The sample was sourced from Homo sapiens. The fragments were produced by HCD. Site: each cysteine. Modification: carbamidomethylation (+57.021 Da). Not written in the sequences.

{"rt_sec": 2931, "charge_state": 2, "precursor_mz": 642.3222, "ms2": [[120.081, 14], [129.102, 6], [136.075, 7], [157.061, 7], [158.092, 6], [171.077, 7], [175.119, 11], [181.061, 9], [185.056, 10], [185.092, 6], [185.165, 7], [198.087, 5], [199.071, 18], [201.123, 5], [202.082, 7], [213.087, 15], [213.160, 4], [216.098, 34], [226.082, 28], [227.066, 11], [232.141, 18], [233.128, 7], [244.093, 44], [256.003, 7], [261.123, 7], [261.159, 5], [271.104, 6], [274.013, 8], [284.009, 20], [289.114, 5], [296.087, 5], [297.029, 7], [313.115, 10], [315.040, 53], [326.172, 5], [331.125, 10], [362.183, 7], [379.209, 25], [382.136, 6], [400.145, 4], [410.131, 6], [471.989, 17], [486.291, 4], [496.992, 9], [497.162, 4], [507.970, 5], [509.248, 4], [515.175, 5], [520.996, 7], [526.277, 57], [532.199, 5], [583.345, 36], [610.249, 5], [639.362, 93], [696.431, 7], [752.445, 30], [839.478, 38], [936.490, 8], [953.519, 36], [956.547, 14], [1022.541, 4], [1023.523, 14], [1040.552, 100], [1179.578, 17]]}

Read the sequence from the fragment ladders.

Precursor at m/z 642.3222 and 2+, hence neutral mass 1282.630 Da.

We read the y series from the C-terminus, starting from water plus a proton (19.018):
y1 175.119: +156.101 = R
y2 232.141: +57.022 = G
y3 379.209: +147.068 = F
y4 526.277: +147.068 = F
y5 639.362: +113.085 = L/I
y6 752.445: +113.083 = L/I
y7 839.478: +87.033 = S
y8 953.519: +114.041 = N
y9 1040.552: +87.033 = S
From the last y ion up to MH+: 243.09 = perhaps D + Q, or E + N, or G + W (order unknown)

The b ions, taken from the N-terminus, build up from a proton (1.007):
b2 244.093: +243.086 = perhaps D + Q, or E + N, or G + W (order unknown)
b3 331.125: +87.032 = S
b5 532.199: +201.074 = perhaps N + S (order unknown)

Reading, N- to C-terminus: <gap 243.086>SNSLLFFGR (unresolved stretches are given as masses). Each L may be isoleucine.

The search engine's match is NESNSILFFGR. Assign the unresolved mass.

NE accounts for the 243.086 gap (calc. 243.086).
Peptide mass: 1282.631 Da (calculated).

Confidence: near certain
Fragment ions: 175.119 = y1 +R, 232.141 = y2 +G, 379.209 = y3 +F, 526.277 = y4 +F, 639.362 = y5 +L, 752.445 = y6 +I, 839.478 = y7 +S, 953.519 = y8 +N, 1040.552 = y9 +S, 244.093 = b2 +NE, 331.125 = b3 +S, 532.199 = b5 +NS, 158.092 = y1-NH3, 362.183 = y3-NH3, 509.248 = y4-NH3, 936.490 = y8-NH3, 1022.541 = y9-H2O, 1023.523 = y9-NH3, 226.082 = b2-H2O, 227.066 = b2-NH3, 313.115 = b3-H2O, 515.175 = b5-NH3, 216.098 = a2, 201.123 = int. SI, 202.082 = int. SN, 261.159 = int. LF, 271.104 = int. SNS-H2O, 289.114 = int. SNS, 120.081 = F immonium